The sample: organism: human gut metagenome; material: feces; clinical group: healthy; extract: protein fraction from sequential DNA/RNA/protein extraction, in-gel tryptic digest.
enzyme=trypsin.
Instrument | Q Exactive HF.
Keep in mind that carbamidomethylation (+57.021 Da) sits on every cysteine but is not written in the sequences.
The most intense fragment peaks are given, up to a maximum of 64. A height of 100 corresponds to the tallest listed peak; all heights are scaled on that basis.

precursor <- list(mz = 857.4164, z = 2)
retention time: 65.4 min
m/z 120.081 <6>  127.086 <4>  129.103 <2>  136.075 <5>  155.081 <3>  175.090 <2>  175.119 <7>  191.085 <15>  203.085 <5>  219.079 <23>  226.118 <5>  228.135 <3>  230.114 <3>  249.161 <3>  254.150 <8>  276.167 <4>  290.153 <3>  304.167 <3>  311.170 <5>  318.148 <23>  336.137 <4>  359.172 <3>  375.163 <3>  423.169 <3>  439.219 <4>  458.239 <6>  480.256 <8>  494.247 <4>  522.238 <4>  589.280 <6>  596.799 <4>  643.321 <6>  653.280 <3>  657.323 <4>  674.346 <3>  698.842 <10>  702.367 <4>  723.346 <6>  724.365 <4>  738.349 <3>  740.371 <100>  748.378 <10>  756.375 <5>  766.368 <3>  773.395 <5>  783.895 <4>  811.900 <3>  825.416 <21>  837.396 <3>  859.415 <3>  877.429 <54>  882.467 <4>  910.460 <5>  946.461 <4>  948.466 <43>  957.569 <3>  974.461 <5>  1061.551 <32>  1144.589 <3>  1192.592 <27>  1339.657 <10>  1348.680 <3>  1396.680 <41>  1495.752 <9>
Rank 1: M[+15.9949]AVGFMLAHPYGFTR 99%
Mods: oxidation on M1
Elemental formula: C79H116N20O19S2
Calculated mass: 1712.8167 Da
Precursor error: +0.9 ppm
Bond coverage: 13 of 14
Precursor neutral mass: 1712.818 Da
Peaks accounted for:
m/z 120.081 <6> [imm F]  127.086 <4> [n/a]  129.103 <2> [n/a]  136.075 <5> [imm Y]  155.081 <3> [b2-CH4SO]  175.090 <2> [n/a]  175.119 <7> [y1]  191.085 <15> [a2]  203.085 <5> [n/a]  219.079 <23> [b2]  226.118 <5> [n/a]  228.135 <3> [internal AVG]  230.114 <3> [n/a]  249.161 <3> [n/a]  254.150 <8> [b3-CH4SO]  276.167 <4> [y2]  290.153 <3> [a3]  304.167 <3> [internal VGF]  311.170 <5> [b4-CH4SO]  318.148 <23> [b3]  336.137 <4> [internal GFM]  359.172 <3> [n/a]  375.163 <3> [n/a]  423.169 <3> [n/a]  439.219 <4> [y7^2]  458.239 <6> [b5-CH4SO]  480.256 <8> [y4]  494.247 <4> [n/a]  522.238 <4> [b5]  589.280 <6> [b6-CH4SO]  596.799 <4> [y10^2]  643.321 <6> [y5]  653.280 <3> [b6]  657.323 <4> [n/a]  674.346 <3> [n/a]  698.842 <10> [y12^2]  702.367 <4> [b7-CH4SO]  723.346 <6> [y6-NH3]  724.365 <4> [n/a]  738.349 <3> [n/a]  740.371 <100> [y6]  748.378 <10> [y13^2]  756.375 <5> [n/a]  766.368 <3> [b7]  773.395 <5> [b8-CH4SO]  783.895 <4> [y14^2]  811.900 <3> [n/a]  825.416 <21> [precursor-CH4SO^2]  837.396 <3> [b8]  859.415 <3> [y7-H2O]  877.429 <54> [y7]  882.467 <4> [n/a]  910.460 <5> [b9-CH4SO]  946.461 <4> [a9]  948.466 <43> [y8]  957.569 <3> [n/a]  974.461 <5> [b9]  1061.551 <32> [y9]  1144.589 <3> [n/a]  1192.592 <27> [y10]  1339.657 <10> [y11]  1348.680 <3> [n/a]  1396.680 <41> [y12]  1495.752 <9> [y13]